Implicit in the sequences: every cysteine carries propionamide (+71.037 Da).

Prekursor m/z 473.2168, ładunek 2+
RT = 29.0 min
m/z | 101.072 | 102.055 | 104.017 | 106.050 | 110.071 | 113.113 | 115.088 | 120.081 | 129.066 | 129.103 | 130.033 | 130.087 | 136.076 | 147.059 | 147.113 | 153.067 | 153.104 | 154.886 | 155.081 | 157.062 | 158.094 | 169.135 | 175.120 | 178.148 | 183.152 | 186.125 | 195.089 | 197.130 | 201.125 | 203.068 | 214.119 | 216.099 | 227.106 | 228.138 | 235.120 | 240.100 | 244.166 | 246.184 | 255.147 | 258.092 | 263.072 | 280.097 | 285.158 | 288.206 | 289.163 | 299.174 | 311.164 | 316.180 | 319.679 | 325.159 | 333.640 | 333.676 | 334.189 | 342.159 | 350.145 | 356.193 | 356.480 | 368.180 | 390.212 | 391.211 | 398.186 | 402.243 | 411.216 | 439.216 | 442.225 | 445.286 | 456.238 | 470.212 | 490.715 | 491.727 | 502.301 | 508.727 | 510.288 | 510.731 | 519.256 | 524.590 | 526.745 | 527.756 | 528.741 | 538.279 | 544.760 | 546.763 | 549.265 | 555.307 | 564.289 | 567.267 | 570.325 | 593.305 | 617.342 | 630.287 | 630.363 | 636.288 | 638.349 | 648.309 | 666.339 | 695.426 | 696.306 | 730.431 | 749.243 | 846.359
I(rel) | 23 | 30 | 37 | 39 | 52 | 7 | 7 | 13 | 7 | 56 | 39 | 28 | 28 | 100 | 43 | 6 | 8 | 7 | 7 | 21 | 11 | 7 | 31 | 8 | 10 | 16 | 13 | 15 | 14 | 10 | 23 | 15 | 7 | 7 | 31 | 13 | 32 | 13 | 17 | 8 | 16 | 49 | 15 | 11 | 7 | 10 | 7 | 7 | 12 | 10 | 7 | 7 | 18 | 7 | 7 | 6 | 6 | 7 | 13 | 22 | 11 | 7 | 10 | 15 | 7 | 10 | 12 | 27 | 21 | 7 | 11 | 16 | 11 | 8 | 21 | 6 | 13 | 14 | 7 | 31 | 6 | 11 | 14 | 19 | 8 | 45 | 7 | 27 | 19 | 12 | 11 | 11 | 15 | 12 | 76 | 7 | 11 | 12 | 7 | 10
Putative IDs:
- VPHGFQCS (99%)
Mods: only the fixed ones
Molecular formula: C41H60N12O12S
Monoisotopic mass: 944.4174 Da
Cleavages seen: 7 of 7
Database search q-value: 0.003
Measured neutral mass: 944.419 Da
Residues the ladder does not order: none
Assignments: 101.072 imm. Q, 106.050 y(1)+, 110.071 imm. H, 120.081 imm. F, 169.135 a(2)+, 197.130 b(2)+, 280.097 y(2)+, 316.180 b(3)-H2O+, 325.159 b(6)-NH3++, 333.676 b(6)++, 334.189 b(3)+, 342.159 internal-HGF, 391.211 b(4)+, 510.288 a(5)+, 538.279 b(5)+, 567.267 internal-PHGFQ, 666.339 b(6)+, 846.359 y(7)+

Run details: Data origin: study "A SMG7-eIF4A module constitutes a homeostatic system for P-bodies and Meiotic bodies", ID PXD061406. The sample analysed here came from Arabidopsis thaliana. Proteins were subjected to digestion with trypsin. Acquired on LTQ Orbitrap Elite with HCD.